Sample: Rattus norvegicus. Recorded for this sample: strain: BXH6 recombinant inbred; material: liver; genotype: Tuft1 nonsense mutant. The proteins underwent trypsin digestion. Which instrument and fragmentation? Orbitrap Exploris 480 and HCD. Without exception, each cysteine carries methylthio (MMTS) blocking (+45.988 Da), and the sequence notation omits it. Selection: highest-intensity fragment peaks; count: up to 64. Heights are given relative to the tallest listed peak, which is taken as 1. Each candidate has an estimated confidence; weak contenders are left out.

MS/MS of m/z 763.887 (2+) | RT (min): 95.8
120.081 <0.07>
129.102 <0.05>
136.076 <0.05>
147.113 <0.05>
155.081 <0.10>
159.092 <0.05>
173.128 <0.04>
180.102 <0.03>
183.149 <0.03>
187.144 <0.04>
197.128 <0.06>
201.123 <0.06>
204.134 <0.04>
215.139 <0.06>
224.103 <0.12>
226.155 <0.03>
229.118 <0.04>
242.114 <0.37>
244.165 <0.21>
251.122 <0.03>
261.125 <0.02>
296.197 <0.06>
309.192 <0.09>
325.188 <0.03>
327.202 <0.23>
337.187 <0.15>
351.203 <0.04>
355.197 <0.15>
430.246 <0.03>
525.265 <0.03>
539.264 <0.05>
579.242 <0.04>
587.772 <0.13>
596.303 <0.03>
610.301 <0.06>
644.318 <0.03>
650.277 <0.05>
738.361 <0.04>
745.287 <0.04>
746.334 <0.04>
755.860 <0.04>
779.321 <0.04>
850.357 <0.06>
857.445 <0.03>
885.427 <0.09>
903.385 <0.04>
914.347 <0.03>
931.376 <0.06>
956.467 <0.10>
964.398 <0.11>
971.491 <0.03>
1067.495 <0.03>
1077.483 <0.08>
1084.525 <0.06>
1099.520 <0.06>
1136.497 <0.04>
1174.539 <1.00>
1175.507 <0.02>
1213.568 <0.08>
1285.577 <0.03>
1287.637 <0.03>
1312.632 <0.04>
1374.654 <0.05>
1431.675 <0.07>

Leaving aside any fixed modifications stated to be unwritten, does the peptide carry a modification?
The answer is no.

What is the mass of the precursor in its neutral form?
1525.759 Da, obtained as 2 × (m/z − 1.00728).

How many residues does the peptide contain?
Number of residues: 14.

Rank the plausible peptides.
LTVEQAFQAGMFGK
Posterior probability: 0.99

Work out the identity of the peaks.
956.467 = y(9) | 885.427 = y(8) | 1213.568 = y(11) | 120.081 = imm F | 215.139 = b(2) | 1084.525 = y(10) | 296.197 = b(3)-H2O | 197.128 = b(2)-H2O | 610.301 = y(6) | 539.264 = y(5) | 147.113 = y(1) | 129.102 = y(1)-H2O | 187.144 = a(2) | 204.134 = y(2) | 351.203 = y(3) | 1312.632 = y(12) | 738.361 = y(7) | 1067.495 = y(10)-NH3 | 971.491 = b(9)-NH3
Likely also present: PGSLPLNAEACWPK (2+, m/z 764.87): 155.081 = b(2) | 242.114 = b(3) | 244.165 = y(2) | 355.197 = b(4) | 430.246 = y(3) | 579.242 = y(4) | 650.277 = y(5) | 779.321 = y(6) | 850.357 = y(7) | 964.398 = y(8) | 1077.483 = y(9) | 1174.539 = y(10) | 1285.577 = b(12) | 1374.654 = y(12) | 1431.675 = y(13)